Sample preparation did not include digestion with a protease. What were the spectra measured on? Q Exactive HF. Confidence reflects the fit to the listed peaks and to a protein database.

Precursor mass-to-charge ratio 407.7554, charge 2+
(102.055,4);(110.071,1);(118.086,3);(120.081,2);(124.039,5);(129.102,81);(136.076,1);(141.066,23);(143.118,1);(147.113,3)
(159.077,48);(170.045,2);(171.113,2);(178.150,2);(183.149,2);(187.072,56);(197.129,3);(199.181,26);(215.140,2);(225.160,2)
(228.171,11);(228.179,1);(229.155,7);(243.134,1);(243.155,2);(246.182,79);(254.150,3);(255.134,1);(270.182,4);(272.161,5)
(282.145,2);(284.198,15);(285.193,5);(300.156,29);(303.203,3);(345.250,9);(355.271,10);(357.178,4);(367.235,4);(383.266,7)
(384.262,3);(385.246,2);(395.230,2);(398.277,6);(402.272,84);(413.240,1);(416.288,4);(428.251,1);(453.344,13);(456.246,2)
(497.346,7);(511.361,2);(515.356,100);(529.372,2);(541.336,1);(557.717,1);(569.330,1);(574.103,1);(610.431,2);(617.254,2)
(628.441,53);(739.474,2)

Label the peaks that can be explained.
* 515.356 = y5
* 402.272 = y4
* 246.182 = y2
* 187.072 = b2
* 628.441 = y6
* 159.077 = a2
* 300.156 = b3
* 284.198 = internal IIG
* 228.171 = y2-H2O
* 345.250 = y3
* 229.155 = y2-NH3
* 383.266 = internal IIGV
* 398.277 = internal IGVK
* 272.161 = a3
* 285.193 = internal GVK
* 270.182 = internal IGV
* 102.055 = immonium E
* 384.262 = y4-H2O
* 118.086 = y1
* 171.113 = internal IG
* 739.474 = y7-H2O
* 215.140 = internal EI-CO
* 385.246 = y4-NH3
* 395.230 = b4-H2O
* 282.145 = b3-H2O
* 541.336 = a6
* 243.134 = internal EI
* 569.330 = b6
* 413.240 = b4
* 143.118 = internal IG-CO

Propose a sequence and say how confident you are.
GEIIGVKV
Confidence: 99%

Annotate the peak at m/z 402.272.
m/z 402.272 is labelled y4, which refers to the last 4 residues (GVKV), charge 1+.

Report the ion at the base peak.
At m/z 515.356 the ion is y5, which denotes the last 5 residues (IGVKV), charge 1+.